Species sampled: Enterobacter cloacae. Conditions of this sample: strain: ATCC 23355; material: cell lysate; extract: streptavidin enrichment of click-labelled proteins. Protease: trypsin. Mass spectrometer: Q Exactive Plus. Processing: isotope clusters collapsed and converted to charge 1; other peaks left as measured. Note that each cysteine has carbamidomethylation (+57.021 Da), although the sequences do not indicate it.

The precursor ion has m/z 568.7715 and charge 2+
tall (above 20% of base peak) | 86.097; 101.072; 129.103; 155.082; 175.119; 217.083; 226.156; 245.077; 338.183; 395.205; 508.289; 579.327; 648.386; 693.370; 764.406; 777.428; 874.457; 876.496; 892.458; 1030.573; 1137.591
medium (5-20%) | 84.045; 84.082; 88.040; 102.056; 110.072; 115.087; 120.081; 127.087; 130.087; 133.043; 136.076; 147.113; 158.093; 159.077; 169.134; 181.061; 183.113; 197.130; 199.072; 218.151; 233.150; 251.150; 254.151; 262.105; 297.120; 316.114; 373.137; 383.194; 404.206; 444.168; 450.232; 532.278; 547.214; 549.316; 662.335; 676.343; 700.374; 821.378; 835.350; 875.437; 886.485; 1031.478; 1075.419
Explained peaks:
y(1) 175.119
y(2) 338.183
y(3) 395.205
y(4) 508.289
y(5) 579.327
y(6) 693.370
y(7) 764.406
y(8) 892.458
b(2) 245.077
b(3) 373.137
y(1)-NH3 158.093
y(6)-NH3 676.343
y(8)-NH3 875.437
a(1) 88.040
a(2) 217.083
imm E-H2O 84.045
imm L/I 86.097
imm Q 101.072
imm E 102.056
imm Y 136.076
Peptide call: DEQANALGYR
Confidence: 99%
Modifications: none | Calculated monoisotopic mass: 1135.5258 Da | Precursor error: +2.3 ppm | Cleavages seen: 8 of 9 | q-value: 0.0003 | Neutral mass: 1135.528 Da | Order not fixed by the main ion series: D1-E2